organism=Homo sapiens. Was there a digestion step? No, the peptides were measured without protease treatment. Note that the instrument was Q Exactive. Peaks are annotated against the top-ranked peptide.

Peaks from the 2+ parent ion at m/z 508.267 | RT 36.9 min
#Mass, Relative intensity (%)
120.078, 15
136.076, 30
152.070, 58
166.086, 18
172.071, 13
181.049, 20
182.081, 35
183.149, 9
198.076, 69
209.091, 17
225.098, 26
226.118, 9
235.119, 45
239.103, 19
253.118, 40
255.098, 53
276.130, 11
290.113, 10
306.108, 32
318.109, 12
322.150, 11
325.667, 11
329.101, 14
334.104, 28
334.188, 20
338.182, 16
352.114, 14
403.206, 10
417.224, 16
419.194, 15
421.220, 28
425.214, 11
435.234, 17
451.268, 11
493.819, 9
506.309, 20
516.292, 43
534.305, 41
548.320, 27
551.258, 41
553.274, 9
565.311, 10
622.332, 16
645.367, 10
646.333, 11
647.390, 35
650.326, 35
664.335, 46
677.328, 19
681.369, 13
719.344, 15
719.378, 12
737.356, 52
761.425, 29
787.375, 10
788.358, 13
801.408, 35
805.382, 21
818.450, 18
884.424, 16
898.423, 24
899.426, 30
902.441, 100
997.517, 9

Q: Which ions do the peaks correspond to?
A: 166.09 y1 +F, 253.12 y2 +S, 677.33 y6, 805.38 y7 +Q, 902.44 y8 +P, 664.34 b6, 787.38 y7-H2O, 788.36 y7-NH3, 884.42 y8-H2O, 646.33 b6-H2O, 183.15 a2

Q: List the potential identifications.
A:
1) LPQTSHVSF	firm, 99%

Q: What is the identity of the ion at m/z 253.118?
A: m/z 253.118 is assigned as y2, that is, the last 2 residues (SF), charge 1+.

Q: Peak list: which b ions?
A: b6.